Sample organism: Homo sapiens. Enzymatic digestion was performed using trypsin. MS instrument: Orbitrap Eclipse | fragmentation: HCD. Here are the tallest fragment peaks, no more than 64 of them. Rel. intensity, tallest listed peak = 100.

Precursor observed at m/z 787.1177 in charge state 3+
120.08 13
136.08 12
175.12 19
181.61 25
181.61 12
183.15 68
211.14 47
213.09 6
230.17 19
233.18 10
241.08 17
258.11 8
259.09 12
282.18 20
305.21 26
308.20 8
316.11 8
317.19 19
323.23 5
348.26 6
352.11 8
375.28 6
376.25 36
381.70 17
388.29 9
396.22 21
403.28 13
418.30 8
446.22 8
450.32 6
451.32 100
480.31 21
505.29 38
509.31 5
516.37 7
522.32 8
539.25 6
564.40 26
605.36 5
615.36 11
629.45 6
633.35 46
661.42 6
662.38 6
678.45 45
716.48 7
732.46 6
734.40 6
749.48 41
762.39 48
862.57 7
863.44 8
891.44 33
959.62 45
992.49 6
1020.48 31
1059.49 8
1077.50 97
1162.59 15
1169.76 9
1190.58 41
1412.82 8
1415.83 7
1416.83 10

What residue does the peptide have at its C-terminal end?
K = lysine.

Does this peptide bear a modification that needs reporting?
Yes, list a TMTpro tag on the N-terminus and a TMTpro tag on K16.

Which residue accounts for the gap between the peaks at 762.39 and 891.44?
Observed 129.05, residue mass 129.04, matched to glutamate (E).

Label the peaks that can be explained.
451.32 -> y1; 1077.50 -> b7; 183.15 -> int. LP-CO; 762.39 -> b4; 211.14 -> int. LP; 633.35 -> b3; 959.62 -> y6; 678.45 -> y3; 749.48 -> y4; 1190.58 -> b8; 505.29 -> b2; 376.25 -> b1; 891.44 -> b5; 1020.48 -> b6; 564.40 -> y2; 305.21 -> tag ion; 396.22 -> int. PLAN; 480.31 -> y6^2+; 282.18 -> int. PLA; 241.08 -> int. EE-H2O; 1162.59 -> a8; 259.09 -> int. EE; 1169.76 -> y8; 1059.49 -> b7-H2O; 316.11 -> int. EEG; 308.20 -> int. PLP; 258.11 -> int. EQ; 863.44 -> a5; 862.57 -> y5; 992.49 -> a6; 348.26 -> a1; 732.46 -> y4-NH3; 734.40 -> a4; 661.42 -> y3-NH3; 605.36 -> a3; 509.31 -> int. PLANI

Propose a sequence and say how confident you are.
(tmtpro)-AEQEEEGLPLPLANIK(tmtpro), firm, 99%

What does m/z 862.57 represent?
The m/z 862.57 peak is y5, meaning the last 5 residues (LANIK), charge 1+.

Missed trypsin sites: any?
Missed cleavages: none.

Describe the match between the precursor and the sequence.
The m/z should be 787.1170 in theory, so the error is +0.9 ppm.